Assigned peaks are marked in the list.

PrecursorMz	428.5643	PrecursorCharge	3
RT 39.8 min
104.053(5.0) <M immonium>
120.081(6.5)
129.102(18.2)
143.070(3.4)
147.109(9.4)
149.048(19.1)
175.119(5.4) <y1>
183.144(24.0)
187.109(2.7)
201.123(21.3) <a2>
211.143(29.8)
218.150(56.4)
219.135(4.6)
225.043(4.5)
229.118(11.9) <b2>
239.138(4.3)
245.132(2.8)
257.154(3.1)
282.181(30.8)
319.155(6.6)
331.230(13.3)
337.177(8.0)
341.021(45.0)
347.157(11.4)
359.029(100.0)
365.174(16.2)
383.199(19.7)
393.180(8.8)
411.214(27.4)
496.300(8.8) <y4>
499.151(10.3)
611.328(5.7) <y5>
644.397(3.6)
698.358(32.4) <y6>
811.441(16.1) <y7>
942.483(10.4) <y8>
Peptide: IDIMISDALHR
Assignment confidence: almost certain
Share of listed intensity explained: 19% | Neutral mass: 1282.671 Da

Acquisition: Enzyme used for proteolysis: trypsin.